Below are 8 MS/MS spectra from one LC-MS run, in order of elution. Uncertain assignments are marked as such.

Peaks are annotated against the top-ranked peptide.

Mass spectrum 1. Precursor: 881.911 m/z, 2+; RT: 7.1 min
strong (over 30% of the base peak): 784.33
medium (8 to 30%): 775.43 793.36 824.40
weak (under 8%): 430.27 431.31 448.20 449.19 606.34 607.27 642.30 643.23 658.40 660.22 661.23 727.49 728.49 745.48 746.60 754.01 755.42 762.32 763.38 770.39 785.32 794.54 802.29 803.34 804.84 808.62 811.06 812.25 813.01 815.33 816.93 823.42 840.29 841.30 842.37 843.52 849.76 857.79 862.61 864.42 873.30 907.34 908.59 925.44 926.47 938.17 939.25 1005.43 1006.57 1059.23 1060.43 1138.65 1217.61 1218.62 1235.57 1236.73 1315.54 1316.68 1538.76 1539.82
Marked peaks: 448.20 = y4; 660.22 = y6 +PD; 841.30 = y7 +T[+79.9663]; 430.27 = y4-18; 642.30 = y6-18; 840.29 = y8-98; 727.49 = b3-98; 824.40 = b4-98; 1005.43 = b5-98; 1217.61 = b7-98
Leading candidate: [+229.1629]-AK[+229.1629]S[+79.9663]PT[+79.9663]PDGSER, secure, 98%
Cleavages seen: 3 of 10

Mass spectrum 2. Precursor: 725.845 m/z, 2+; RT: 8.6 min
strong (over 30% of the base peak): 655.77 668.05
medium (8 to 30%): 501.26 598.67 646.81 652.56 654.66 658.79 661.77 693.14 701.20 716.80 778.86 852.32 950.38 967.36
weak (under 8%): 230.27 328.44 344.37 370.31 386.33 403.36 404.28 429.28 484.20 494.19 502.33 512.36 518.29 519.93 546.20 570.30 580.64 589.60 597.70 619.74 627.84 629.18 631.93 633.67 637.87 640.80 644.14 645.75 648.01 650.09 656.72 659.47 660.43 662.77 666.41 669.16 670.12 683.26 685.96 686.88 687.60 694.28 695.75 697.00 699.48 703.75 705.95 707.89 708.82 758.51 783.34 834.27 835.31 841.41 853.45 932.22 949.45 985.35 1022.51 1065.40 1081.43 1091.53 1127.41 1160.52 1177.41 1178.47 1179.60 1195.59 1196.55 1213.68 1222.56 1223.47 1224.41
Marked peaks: 693.14 = y5; 950.38 = y8 +SLG; 386.33 = b1 +[+229.1629]-R; 501.26 = b2 +D; 701.20 = b4 +SL; 852.32 = y8-98; 967.36 = y9-98; 570.30 = b3-18; 683.26 = b4-18; 1091.53 = b8-98; 1178.47 = b9-98; 716.80 = parent-18^2+; 502.33 = b2 isotope; 694.28 = y5 isotope; 853.45 = y8-98 isotope; 1179.60 = b9-98 isotope
Leading candidate: [+229.1629]-RDSLGTYS[+79.9663]SR, favoured, 65% or [+229.1629]-RDS[+79.9663]LGTYSSR, outside chance, 15% or [+229.1629]-RDSLGTYSS[+79.9663]R, outside chance, 10% or [+229.1629]-RDSLGT[+79.9663]YSSR, outside chance, 10%

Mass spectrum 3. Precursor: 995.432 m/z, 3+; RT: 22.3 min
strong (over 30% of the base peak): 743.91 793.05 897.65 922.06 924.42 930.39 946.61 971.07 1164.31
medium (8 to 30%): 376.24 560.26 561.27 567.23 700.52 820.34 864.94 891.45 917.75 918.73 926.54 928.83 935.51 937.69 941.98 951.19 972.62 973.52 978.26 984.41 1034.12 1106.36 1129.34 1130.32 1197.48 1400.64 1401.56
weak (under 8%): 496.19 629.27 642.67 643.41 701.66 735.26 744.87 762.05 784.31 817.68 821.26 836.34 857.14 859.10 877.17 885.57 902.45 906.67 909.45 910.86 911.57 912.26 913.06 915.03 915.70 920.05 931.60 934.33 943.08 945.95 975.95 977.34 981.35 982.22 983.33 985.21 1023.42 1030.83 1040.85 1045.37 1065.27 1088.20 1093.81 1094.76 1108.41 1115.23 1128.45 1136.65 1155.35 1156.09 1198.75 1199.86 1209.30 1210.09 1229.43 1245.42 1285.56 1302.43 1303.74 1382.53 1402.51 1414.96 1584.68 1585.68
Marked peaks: 376.24 = y1 +K[+229.1629]; 560.26 = y3 +PS; 912.26 = y6 +NAS[+79.9663]; 1155.35 = y8 +DQ; 1584.68 = y12; 793.05 = y12^2+; 885.57 = y14^2+ +GQ; 928.83 = y15^2+ +S; 1034.12 = y17^2+ +PI; 496.19 = b2 +[+229.1629]-HE; 567.23 = b3 +A; 1128.45 = b8; 1400.64 = b11 +SGQ; 972.62 = b16^2+; 1129.34 = b19^2+ +QNA; 629.27 = y4-98; 1023.42 = y7-17; 1229.43 = y10-98; 836.34 = y14-98^2+; 1197.48 = b9-18; 1164.31 = b20-98^2+; 700.52 = b12-98^2+ or y5-98; 743.91 = y12-98^2+ or y11^2+; 820.34 = b6-98 or b13-18^2+; 561.27 = y3 isotope; 1401.56 = b11 isotope; 1585.68 = y12 isotope
Leading candidate: [+229.1629]-HEAPSS[+79.9663]PISGQPC[+57.0215]GDDQNAS[+79.9663]PSK[+229.1629], favoured, 70% or [+229.1629]-HEAPS[+79.9663]SPISGQPC[+57.0215]GDDQNAS[+79.9663]PSK[+229.1629], outside chance, 20% or [+229.1629]-HEAPSSPIS[+79.9663]GQPC[+57.0215]GDDQNAS[+79.9663]PSK[+229.1629], outside chance, 5%

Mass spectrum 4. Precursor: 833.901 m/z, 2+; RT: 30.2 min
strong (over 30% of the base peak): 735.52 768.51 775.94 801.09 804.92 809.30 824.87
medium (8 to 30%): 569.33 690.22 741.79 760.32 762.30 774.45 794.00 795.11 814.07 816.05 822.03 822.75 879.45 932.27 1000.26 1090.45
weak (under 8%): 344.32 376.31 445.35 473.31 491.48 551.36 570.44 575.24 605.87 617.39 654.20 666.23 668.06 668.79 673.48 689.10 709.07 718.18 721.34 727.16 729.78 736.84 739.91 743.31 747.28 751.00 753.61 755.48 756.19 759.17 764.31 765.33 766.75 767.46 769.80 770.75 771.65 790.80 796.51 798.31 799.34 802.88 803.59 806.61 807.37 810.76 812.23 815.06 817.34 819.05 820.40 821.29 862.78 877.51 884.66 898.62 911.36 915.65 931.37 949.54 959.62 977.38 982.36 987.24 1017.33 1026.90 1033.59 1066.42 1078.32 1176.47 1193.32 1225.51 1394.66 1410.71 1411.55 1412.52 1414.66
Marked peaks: 569.33 = y5; 977.38 = y9; 344.32 = b1 +[+229.1629]-N; 690.22 = b5; 747.28 = b6 +G; 931.37 = b8 +SP; 735.52 = y7-98; 879.45 = y9-98; 817.34 = b7-17; 1000.26 = b9-98; 1394.66 = b13-98; 824.87 = parent-18^2+; 570.44 = y5 isotope
Leading candidate: [+229.1629]-NSGSDGSPS[+79.9663]PLLAR, probable, 95%
Cleavages seen: 5 of 13

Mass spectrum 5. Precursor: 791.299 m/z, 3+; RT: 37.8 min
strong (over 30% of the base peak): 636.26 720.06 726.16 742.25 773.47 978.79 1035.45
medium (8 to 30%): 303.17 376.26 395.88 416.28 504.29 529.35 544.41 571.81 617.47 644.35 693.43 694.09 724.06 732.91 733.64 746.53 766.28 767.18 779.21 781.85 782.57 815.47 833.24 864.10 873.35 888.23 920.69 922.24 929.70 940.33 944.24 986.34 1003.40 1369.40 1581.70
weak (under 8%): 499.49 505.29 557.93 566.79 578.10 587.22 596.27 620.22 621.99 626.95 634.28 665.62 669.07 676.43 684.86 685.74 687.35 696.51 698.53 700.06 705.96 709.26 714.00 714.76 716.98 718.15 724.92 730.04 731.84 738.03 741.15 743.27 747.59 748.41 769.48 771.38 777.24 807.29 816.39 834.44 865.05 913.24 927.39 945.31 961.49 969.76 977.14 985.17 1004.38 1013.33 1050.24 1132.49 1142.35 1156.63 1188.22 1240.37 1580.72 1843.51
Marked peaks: 303.17 = y2 +QR; 416.28 = y3 +L; 529.35 = y4 +L; 644.35 = y5 +D; 1003.40 = y8 +DED; 1132.49 = y9 +E; 566.79 = y9^2+; 779.21 = y12^2+ +ES[+79.9663]E; 944.24 = b6; 1240.37 = b8 +S[+79.9663]E; 1369.40 = b9 +E; 807.29 = b11^2+ +DE; 1843.51 = b13 +DD; 922.24 = b13^2+; 978.79 = b14^2+ +L; 1035.45 = b15^2+ +L; 1013.33 = b7-98; 1142.35 = b8-98; 571.81 = b8-98^2+; 636.26 = b9-98^2+; 694.09 = b10-98^2+; 733.64 = b10-18^2+; 873.35 = b13-98^2+; 913.24 = b13-18^2+; 969.76 = b14-18^2+; 986.34 = b15-98^2+; 742.25 = b10^2+ or y6-17; 945.31 = b6 isotope; 1004.38 = y8 isotope
Leading candidate: [+229.1629]-TS[+79.9663]SDDES[+79.9663]EEDEDDLLQR, uncertain, 45% or [+229.1629]-TSS[+79.9663]DDES[+79.9663]EEDEDDLLQR, uncertain, 40% or [+229.1629]-T[+79.9663]SSDDES[+79.9663]EEDEDDLLQR, outside chance, 15%

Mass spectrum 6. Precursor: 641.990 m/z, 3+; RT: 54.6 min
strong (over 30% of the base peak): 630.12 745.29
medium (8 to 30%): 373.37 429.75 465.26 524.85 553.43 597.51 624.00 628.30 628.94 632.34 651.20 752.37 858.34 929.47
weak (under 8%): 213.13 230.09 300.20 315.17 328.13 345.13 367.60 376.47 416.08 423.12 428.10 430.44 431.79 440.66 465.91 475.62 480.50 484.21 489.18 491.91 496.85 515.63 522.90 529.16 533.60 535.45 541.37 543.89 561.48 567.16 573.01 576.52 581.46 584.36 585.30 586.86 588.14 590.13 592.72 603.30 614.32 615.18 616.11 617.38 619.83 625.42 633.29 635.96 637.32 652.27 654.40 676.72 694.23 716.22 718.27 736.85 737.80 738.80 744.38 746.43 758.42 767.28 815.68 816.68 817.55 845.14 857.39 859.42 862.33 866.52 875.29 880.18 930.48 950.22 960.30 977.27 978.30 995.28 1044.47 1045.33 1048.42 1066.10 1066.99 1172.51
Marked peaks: 651.20 = y5; 752.37 = y6 +T; 880.18 = y7 +Q; 995.28 = y8 +D; 533.60 = y9^2+ +A; 590.13 = y10^2+ +I; 632.34 = b4; 745.29 = b5 +I; 858.34 = b6 +I; 429.75 = b6^2+; 929.47 = b7 +A; 465.26 = b7^2+; 1044.47 = b8 +D; 522.90 = b8^2+; 586.86 = b9^2+ +Q; 637.32 = b10^2+ +T; 553.43 = y5-98; 1048.42 = y9-18; 524.85 = y9-18^2+; 628.30 = b10-18^2+; 373.37 = y3 or b5^2+; 652.27 = y5 isotope; 746.43 = b5 isotope; 859.42 = b6 isotope; 930.48 = b7 isotope; 1045.33 = b8 isotope
Leading candidate: [+229.1629]-TDSVIIADQTPT[+79.9663]PTR, favoured, 80% or [+229.1629]-TDSVIIADQTPTPT[+79.9663]R, outside chance, 15%

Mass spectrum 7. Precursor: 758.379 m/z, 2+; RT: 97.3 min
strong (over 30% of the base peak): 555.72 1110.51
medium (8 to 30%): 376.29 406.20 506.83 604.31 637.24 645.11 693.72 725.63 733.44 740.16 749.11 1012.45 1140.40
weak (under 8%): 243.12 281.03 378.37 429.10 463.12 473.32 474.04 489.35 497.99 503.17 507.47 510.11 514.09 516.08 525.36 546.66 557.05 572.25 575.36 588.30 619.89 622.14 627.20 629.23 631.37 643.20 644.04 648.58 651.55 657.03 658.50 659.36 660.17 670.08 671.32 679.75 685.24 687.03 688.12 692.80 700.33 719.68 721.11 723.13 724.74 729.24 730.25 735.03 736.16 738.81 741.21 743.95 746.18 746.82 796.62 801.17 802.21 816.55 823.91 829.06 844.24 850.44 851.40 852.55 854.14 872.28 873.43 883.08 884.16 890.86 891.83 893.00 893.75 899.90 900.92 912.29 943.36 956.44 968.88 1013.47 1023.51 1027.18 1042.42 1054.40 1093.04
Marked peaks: 376.29 = y1 +K[+229.1629]; 489.35 = y2 +L; 604.31 = y3 +D; 733.44 = y4 +E; 1110.51 = y7 +PS[+79.9663]L; 555.72 = y7^2+; 637.24 = y8^2+ +Y; 693.72 = y9^2+ +L; 243.12 = b2 +[+42.0106]-SL; 406.20 = b3 +Y; 503.17 = b4 +P; 912.29 = b7 +S[+79.9663]LE; 1140.40 = b9 +DL; 1012.45 = y7-98; 506.83 = y7-98^2+; 645.11 = y9-98^2+; 572.25 = b5-98; 1042.42 = b9-98; 749.11 = parent-18^2+
Leading candidate: [+42.0106]-SLYPS[+79.9663]LEDLK[+229.1629], secure, 99%
Cleavages seen: 8 of 9

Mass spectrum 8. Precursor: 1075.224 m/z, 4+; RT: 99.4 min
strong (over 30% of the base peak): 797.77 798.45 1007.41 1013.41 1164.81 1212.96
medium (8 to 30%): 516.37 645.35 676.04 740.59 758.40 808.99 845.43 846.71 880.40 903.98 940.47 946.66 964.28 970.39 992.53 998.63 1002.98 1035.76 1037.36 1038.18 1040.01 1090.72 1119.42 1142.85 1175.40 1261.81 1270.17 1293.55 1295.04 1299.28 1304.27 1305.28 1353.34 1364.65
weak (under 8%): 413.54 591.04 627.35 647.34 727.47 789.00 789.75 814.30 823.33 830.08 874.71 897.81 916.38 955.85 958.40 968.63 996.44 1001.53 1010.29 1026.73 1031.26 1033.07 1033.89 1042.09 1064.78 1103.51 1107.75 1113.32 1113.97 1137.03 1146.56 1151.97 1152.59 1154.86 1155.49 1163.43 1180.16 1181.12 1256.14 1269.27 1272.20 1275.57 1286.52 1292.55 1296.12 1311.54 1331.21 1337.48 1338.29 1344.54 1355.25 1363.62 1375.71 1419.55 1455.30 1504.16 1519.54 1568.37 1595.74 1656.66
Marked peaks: 516.37 = y4; 645.35 = y5 +E; 758.40 = y6 +L; 845.43 = y7 +S; 992.53 = y8 +F; 1292.55 = y11 +ENG; 1363.62 = y12 +A; 1304.27 = y22^2+; 676.04 = b9^2+; 740.59 = b10^2+ +E; 797.77 = b11^2+ +D; 903.98 = b13^2+ +PD; 1090.72 = b16^2+ +EED; 1212.96 = b18^2+ +ED; 808.99 = b18^3+; 1002.98 = b23^3+; 1261.81 = b30^3+; 627.35 = y5-18; 1275.57 = y11-17; 1295.04 = y22-18^2+; 970.39 = b23-98^3+; 1013.41 = b24-98^3+; 1119.42 = b27-98^3+; 846.71 = b12^2+ or b19^3+; 946.66 = y17-98^2+ or b22-98^3+
Leading candidate: [+229.1629]-RPWRPEEAVEDPDEEDEDNTS[+79.9663]EAENGFSLEEVLR, favoured, 65% or [+229.1629]-RPWRPEEAVEDPDEEDEDNT[+79.9663]SEAENGFSLEEVLR, outside chance, 35%

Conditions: The sample is from Homo sapiens. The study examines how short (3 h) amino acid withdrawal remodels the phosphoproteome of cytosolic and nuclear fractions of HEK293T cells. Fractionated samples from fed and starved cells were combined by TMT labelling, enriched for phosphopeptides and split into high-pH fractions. Nuclear/cytosolic fractionation; LysC/trypsin digestion, TMT labelling and pooling, Fe-NTA phosphopeptide enrichment, high-pH reversed-phase fractionation (6 fractions); nanoLC on Accucore150 C18, Orbitrap Fusion Lumos, SPS-MS3 TMT. Recorded for this sample: strain: HEK293T; material: cells; extract: phosphopeptide enrichment (Fe-NTA); fraction: 3. The proteins were cleaved with trypsin. MS2 spectra: CID, acquired on Orbitrap Fusion Lumos. Fragment m/z values are accurate only to about 0.5.